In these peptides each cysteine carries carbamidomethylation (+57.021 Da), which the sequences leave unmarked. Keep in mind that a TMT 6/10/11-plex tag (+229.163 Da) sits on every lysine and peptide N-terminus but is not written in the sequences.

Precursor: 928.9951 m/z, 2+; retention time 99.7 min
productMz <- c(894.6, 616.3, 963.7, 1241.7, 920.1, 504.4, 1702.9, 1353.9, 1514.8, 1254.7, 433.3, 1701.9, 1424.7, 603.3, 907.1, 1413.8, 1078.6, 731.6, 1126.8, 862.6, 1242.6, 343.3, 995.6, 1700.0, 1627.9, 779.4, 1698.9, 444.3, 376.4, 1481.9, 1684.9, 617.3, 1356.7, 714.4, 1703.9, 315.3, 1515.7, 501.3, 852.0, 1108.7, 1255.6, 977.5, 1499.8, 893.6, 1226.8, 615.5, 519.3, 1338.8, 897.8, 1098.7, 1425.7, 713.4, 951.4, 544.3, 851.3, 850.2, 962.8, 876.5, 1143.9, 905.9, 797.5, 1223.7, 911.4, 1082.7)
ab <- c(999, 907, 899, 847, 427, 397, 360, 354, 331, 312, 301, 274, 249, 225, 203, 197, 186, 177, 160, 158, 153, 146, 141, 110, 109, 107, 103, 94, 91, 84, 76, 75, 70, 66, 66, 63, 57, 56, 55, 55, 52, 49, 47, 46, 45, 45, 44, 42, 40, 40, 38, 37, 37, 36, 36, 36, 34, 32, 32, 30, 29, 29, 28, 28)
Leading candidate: LTGDYDTMQVAGK (99%)
Chemical formula: C75[13C]8H135N17[15N]2O26S | Calculated monoisotopic mass: 1855.9755 Da | Cleavages seen: 12 of 12 | Protein match: 60S ribosomal protein L25 (PAPYR_9730, A0ABQ8UET1) | Protein positions: 114-126 | Observed mass: 1855.976 Da
Assignments:
b6	894.6
b4	616.3
y7	963.7
y9	1241.7
precursor-H2O²⁺	920.1
y3	504.4
b10	1353.9
y12	1514.8
b9	1254.7
y2	433.3
b11	1424.7
y4	603.3
y11	1413.8
y8	1078.6
y5	731.6
b8	1126.8
y6	862.6
y9 M+1	1242.6
b1	343.3
b7	995.6
b5	779.4
b2	444.3
y1	376.4
b12	1481.9
b4 M+1	617.3
y10	1356.7
y5-NH3	714.4
a1	315.3
y12 M+1	1515.7
b3	501.3
b8-H2O	1108.7
b9 M+1	1255.6
b7-H2O	977.5
y10-H2O	1338.8
a8	1098.7
b11 M+1	1425.7
y5-H2O	713.4
b6-H2O	876.5
y9-H2O	1223.7

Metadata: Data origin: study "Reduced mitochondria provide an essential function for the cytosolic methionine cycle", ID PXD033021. Sample species: Paratrimastix pyriformis. Conditions of this sample: material: cells; tmt channels: differential centrifugation subcellular fractions (LOPIT). The protease here was trypsin. Spectra were acquired by CID fragmentation; the instrument was Orbitrap Fusion. Low-resolution MS/MS; allow 0.5 m/z on fragment masses.